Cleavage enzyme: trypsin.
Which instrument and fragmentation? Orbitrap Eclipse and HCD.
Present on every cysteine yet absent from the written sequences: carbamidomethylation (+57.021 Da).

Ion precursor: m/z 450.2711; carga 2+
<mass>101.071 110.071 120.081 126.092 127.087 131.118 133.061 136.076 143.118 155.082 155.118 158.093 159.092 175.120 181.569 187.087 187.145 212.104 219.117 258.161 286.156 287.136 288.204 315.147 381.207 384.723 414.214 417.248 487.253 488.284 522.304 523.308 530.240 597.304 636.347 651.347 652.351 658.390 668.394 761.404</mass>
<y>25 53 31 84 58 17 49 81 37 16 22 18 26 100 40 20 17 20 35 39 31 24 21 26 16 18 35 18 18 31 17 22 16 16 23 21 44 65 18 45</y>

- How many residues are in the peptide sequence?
  7 residues in total.

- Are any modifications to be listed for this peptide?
  Yes. The peptide carries the following: acetylation on K3.

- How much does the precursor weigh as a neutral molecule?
  From (m/z − 1.00728) × 2 we get 898.528 Da.

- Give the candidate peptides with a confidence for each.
  LQK(+42.01)AELR (firm)

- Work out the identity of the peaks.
  175.12 -> y1, 126.09 -> imm(K(ac)-NH3), 658.39 -> y5, 143.12 -> imm(K(ac)), 488.28 -> y4, 101.07 -> imm(Q), 288.20 -> y2, 417.25 -> y3, 384.72 -> y6-H2O²⁺, 158.09 -> y1-NH3

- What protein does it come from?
  Small ribosomal subunit protein mS26 (PET123, P17558), residues 97 to 103.

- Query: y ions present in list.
  y1, y2, y3, y4 and y5.